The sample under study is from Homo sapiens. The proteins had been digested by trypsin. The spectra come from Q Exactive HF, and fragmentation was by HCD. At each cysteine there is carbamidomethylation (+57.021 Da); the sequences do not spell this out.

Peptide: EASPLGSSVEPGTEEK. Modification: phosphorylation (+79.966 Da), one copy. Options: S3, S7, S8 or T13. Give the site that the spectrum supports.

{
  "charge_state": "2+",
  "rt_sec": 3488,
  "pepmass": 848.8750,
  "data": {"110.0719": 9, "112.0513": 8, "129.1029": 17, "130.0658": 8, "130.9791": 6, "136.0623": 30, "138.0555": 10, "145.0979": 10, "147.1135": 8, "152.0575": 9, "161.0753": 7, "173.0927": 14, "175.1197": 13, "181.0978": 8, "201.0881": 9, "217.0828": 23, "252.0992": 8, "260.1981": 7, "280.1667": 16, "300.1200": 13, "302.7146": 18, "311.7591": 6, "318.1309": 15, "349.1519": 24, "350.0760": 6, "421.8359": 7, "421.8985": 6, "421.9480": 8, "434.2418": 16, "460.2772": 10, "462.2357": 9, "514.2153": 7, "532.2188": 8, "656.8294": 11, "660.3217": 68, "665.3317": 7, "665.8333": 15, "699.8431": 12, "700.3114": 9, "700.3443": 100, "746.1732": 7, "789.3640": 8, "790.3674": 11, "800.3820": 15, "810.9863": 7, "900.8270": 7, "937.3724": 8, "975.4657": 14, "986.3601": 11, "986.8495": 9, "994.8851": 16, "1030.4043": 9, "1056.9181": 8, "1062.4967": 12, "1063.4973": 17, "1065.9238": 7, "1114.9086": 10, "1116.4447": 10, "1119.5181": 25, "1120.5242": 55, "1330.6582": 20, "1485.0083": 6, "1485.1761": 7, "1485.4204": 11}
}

The answer is S3, corresponding to EAS(ph)PLGSSVEPGTEEK. The evidence from y13++ at 665.3317, y10 at 1062.4967 and y11 at 1119.5181 fits S3 and not S7. The modification must be on S3, not on S8, to fit y9 at 975.4657, y10 at 1062.4967 and y11 at 1119.5181. There is a fit between y6 at 660.3217, y9 at 975.4657 and y11 at 1119.5181 and S3, and none between y6 at 660.3217, y9 at 975.4657 and y11 at 1119.5181 and T13.

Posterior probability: 0.99
Fragment ions: 129.10 = y1-H2O, 147.11 = y1, 173.09 = a2, 201.09 = b2, 350.08 = b3-H2O, 514.22 = int. PGTEE, 660.32 = y6, 665.33 = y13++, 699.84 = y14-H3PO4++, 789.36 = y7, 975.47 = y9, 1062.50 = y10, 1119.52 = y11